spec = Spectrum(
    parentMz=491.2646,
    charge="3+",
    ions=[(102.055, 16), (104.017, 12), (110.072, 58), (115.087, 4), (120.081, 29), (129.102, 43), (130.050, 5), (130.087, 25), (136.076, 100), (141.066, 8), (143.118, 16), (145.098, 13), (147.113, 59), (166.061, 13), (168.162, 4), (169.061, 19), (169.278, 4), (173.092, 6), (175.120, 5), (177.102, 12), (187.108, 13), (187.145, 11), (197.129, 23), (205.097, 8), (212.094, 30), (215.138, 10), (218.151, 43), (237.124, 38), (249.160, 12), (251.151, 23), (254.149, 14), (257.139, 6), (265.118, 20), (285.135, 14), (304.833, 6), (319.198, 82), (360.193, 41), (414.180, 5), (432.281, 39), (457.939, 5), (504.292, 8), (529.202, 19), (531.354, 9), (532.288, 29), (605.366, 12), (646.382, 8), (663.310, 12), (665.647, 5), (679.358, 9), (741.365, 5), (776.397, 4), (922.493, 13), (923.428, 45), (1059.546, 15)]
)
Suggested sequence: EGIIHFEDVITAK
How sure: very strong
Could also be: n/a
Elemental formula: C67H106N16O21
Monoisotopic mass: 1470.7718 Da
Share of listed intensity explained: 62%
Measured neutral mass: 1470.772 Da
Order not shown by the fragments: E1-I4, F6-E7
Peak labels:
102.055  a1
110.072  immonium H
120.081  immonium F
129.102  y1-H2O
130.087  y1-NH3
145.098  TA-CO internal
147.113  y1
169.061  b2-H2O
173.092  TA internal
187.145  IT-CO internal
197.129  IT-H2O internal
215.138  IT internal
218.151  y2
251.151  IH internal
257.139  HF-CO internal
285.135  HF internal
319.198  y3
414.180  HFE internal
432.281  y4
529.202  HFED internal
531.354  y5
532.288  b5-H2O
646.382  y6
679.358  b6-H2O
922.493  y8
923.428  b8-H2O
1059.546  y9

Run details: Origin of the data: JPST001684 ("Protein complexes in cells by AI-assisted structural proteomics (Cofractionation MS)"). Species: Bacillus subtilis subsp. subtilis str. 168. Sample details: strain: 168. Proteins were digested with trypsin. Source instrument: Q Exactive.